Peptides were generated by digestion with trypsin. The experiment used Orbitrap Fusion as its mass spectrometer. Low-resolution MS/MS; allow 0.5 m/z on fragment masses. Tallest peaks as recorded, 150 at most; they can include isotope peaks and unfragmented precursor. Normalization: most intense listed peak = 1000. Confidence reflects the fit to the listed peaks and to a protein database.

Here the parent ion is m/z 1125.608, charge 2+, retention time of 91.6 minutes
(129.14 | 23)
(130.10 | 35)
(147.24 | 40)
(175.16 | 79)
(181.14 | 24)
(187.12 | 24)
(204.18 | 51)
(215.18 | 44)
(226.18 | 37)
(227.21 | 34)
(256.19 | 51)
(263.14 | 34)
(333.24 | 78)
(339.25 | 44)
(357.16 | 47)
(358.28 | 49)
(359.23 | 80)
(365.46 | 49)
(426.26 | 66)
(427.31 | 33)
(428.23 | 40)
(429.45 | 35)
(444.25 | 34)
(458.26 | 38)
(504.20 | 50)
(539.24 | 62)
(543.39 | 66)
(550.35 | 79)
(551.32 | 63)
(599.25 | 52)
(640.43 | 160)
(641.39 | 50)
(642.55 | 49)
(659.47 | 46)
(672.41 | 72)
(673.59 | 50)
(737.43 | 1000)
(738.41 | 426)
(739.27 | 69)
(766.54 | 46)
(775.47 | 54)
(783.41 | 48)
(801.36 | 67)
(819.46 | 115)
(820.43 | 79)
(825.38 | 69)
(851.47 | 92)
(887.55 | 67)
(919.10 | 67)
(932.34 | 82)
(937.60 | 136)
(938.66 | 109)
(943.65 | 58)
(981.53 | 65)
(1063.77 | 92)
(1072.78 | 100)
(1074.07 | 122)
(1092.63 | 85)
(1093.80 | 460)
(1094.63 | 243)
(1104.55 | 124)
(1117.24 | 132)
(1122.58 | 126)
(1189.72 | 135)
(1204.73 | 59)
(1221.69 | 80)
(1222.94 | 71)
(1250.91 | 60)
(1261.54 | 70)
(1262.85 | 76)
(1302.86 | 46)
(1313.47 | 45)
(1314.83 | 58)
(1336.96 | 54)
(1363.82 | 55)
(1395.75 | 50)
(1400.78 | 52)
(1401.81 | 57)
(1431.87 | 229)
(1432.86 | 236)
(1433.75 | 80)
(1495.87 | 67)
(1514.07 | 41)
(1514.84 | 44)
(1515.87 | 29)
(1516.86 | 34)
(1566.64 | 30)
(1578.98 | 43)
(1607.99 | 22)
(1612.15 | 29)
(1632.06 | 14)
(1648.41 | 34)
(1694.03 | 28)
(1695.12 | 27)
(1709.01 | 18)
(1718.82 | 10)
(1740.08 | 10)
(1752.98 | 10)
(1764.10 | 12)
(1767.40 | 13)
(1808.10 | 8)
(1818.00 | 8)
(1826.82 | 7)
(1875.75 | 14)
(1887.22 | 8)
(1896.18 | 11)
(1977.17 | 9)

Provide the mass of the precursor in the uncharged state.
The m/z less the proton mass (1.00728), all multiplied by 2, is 2249.201 Da.

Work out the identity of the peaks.
129.14 -> y1-H2O, 130.10 -> y1-NH3, 147.24 -> y1, 256.19 -> b3, 333.24 -> y3, 339.25 -> b4-H2O, 357.16 -> b4, 426.26 -> b5-H2O, 428.23 -> y4-H2O, 444.25 -> b5, 543.39 -> y5, 640.43 -> y6, 641.39 -> y6 M+1, 672.41 -> b7, 737.43 -> y7, 738.41 -> y7 M+1, 801.36 -> b8-H2O, 819.46 -> b8, 937.60 -> y9, 1093.80 -> y11, 1094.63 -> y11 M+1, 1204.73 -> y12-NH3, 1221.69 -> y12, 1400.78 -> b14, 1401.81 -> b14 M+1, 1431.87 -> y14, 1432.86 -> y14 M+1, 1495.87 -> b15-H2O, 1578.98 -> y15, 1694.03 -> y16, 1695.12 -> y16 M+1, 1977.17 -> y19-H2O

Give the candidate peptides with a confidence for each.
AALTSLDM(+15.99)PLQGVSLPPPLADK
Match confidence: 99%

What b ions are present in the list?
b3, b4, b5, b7, b8 and b14.

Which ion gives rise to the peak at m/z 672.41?
You are looking at b7 at m/z 672.41, which corresponds to the first 7 residues (AALTSLD), charge 1+.

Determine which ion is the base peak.
It is y7 at m/z 737.43: the last 7 residues (PPPLADK), charge 1+.

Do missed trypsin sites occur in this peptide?
Missed cleavages: none.